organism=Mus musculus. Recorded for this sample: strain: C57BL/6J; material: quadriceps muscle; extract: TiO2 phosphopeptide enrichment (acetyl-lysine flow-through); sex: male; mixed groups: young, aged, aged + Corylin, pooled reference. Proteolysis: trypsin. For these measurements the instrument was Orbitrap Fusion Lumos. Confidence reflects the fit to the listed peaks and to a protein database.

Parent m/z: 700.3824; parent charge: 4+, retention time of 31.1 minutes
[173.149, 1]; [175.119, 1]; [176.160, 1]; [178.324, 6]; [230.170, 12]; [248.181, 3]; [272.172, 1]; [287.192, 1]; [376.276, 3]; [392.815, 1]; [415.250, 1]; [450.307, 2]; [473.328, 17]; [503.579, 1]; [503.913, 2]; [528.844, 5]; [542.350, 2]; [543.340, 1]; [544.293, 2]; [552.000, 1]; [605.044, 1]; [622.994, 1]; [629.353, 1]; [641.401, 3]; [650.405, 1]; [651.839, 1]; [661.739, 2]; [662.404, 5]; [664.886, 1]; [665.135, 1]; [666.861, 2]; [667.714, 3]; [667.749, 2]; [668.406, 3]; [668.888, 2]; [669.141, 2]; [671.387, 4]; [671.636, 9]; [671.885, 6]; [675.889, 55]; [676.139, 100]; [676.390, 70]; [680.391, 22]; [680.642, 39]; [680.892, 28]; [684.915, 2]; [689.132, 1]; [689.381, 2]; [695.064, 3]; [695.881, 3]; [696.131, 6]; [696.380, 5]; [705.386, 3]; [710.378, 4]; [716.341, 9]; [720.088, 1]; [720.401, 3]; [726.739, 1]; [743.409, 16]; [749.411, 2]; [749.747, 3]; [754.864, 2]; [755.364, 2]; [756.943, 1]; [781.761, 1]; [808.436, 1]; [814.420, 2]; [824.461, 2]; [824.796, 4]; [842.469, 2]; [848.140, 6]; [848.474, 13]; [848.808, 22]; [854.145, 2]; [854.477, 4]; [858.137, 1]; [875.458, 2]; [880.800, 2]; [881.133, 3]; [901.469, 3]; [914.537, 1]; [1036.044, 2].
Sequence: (+229.16)-GQEGDATSK(+229.16)SPVGEK(+229.16)S(+79.97)PK(+229.16), probability 0.99
Modifications: a TMT 6/10/11-plex tag on the N-terminus, a TMT 6/10/11-plex tag on K9, a TMT 6/10/11-plex tag on K15, phosphorylation on S16 and a TMT 6/10/11-plex tag on K18
Molecular formula: C106[13C]16H205N26[15N]4O41P
Calculated monoisotopic mass: 2797.5034 Da
Error: -1.0 ppm
Explained intensity: 55%
Protein match: Periaxin (Prx, O55103)
Organism: Mus musculus
Observed mass: 2797.500 Da
Order not shown by the fragments: G4-D5, T7-K9, P11-V12, G13-E14
Assigned peaks:
mz,ion
230.17,cleaved tag
287.19,b1
376.28,y1
415.25,b2
450.31,y4-H3PO4²⁺
473.33,y2
542.35,y3-H3PO4
543.34,y6-H3PO4²⁺
544.29,b3
641.40,y8-H3PO4²⁺
666.86,b9²⁺
671.39,y12³⁺
675.89,parent-H3PO4⁴⁺
676.14,parent-H3PO4⁴⁺+i
676.39,parent-H3PO4⁴⁺+2i
684.92,y9-H3PO4²⁺
695.06,y13³⁺
695.88,parent-H2O⁴⁺
696.13,parent-NH3⁴⁺
696.38,parent-NH3⁴⁺+i
710.38,b10²⁺
716.34,b5
720.40,b15³⁺
808.44,b12²⁺
901.47,b14²⁺